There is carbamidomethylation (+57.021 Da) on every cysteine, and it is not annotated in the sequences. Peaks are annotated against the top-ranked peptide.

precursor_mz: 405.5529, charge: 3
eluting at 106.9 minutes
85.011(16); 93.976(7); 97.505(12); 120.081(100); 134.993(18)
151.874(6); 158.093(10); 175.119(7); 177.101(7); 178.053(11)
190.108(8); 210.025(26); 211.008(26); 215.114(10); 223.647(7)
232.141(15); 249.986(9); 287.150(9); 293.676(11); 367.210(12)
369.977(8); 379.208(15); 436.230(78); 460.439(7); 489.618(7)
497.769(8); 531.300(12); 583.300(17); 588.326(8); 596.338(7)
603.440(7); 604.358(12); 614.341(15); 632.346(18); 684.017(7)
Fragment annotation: {"120.081": "imm. F", "158.093": "y1-NH3", "175.119": "y1", "190.108": "y3++", "215.114": "y2-NH3", "232.141": "y2", "287.150": "b2-NH3", "379.208": "y3", "436.230": "y4", "531.300": "b5", "583.300": "y5", "604.358": "a6", "614.341": "b6-H2O", "632.346": "b6"}
Hits: {"FRGLGTFGFGR": "99%"}
Formula: C57H83N17O13 | Calculated monoisotopic mass: 1213.6356 Da | Error: +1.0 ppm | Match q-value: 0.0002 | Observed mass: 1213.637 Da

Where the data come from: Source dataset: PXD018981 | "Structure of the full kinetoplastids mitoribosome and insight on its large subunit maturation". Organisms in this study: Leishmania tarentolae and Trypanosoma cruzi cruzi. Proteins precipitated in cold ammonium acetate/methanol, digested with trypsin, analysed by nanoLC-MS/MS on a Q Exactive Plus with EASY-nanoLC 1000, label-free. Digested with trypsin.